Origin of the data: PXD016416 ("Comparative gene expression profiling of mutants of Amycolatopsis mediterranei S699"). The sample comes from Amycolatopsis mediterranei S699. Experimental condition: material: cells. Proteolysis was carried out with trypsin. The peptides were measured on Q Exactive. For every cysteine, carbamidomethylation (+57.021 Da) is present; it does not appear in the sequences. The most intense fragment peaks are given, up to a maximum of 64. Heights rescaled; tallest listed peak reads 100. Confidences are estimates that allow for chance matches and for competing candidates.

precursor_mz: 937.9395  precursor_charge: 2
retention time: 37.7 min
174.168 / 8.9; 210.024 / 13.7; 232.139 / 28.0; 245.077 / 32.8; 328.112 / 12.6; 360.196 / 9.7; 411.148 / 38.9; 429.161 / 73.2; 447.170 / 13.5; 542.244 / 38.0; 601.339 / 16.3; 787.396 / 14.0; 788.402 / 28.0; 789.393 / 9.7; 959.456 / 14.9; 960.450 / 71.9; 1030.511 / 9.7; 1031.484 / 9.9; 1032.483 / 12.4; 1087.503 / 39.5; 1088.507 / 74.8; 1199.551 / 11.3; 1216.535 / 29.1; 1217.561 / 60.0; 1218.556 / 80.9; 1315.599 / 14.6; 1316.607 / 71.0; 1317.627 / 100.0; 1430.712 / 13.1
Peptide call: DETTIVEGAGDADQIQGR (confidence 99%)
Modifications: none
Formula: C75H123N23O33
Monoisotopic mass: 1873.8654 Da
Intensity explained: 38%
Cleavages seen: 11 of 17
Precursor neutral mass: 1873.864 Da
Explained peaks: y2 (232.139), b2 (245.077), b3-H2O (328.112), y3 (360.196), b4-H2O (429.161), b4 (447.170), b5-H2O (542.244), y5 (601.339), y7 (787.396), y9 (959.456), y10 (1030.511), y11 (1087.503), y12-NH3 (1199.551), y12 (1216.535), y13 (1315.599)